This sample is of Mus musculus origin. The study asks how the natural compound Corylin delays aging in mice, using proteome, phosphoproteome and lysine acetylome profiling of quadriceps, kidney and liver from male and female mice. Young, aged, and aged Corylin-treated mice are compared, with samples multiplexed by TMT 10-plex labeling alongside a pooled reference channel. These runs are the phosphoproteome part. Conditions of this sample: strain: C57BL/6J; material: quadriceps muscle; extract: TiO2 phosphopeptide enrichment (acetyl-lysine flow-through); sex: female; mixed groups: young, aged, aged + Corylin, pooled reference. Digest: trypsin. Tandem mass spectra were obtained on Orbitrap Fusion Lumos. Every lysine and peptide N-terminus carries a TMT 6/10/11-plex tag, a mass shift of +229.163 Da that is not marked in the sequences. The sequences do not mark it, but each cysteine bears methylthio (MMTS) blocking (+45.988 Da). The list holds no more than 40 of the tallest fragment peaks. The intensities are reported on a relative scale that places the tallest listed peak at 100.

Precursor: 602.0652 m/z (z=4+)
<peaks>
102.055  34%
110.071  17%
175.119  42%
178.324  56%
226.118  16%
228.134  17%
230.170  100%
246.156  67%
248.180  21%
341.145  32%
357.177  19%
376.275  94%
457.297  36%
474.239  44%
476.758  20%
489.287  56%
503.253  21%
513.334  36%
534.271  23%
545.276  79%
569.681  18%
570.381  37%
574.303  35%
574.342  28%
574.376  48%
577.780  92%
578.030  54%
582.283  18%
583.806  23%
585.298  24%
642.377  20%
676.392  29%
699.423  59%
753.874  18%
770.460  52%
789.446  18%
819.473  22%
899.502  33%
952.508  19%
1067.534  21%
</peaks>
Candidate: INLEAEPQDVN[Deamidated]YFEHK, probability 0.99
Mods: deamidation on N11
Molecular formula: C103[13C]8H167N23[15N]2O34
Precursor mass error: +0.0 ppm
Cleavages seen: 12 of 15
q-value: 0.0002
Protein's organism: Mus musculus
Measured neutral mass: 2404.232 Da
Assigned peaks:
  376.275 y1
  513.334 y2
  642.377 y3
  789.446 y4
  952.508 y5
  476.758 y5^2
  1067.534 y6
  534.271 y6^2
  583.806 y7^2
  753.874 y10^2
  457.297 b2
  570.381 b3
  699.423 b4
  770.460 b5
  899.502 b6
  341.145 int. PQD
  357.177 int. NLE
  102.055 imm. E
  110.071 imm. H
  230.170 intact tag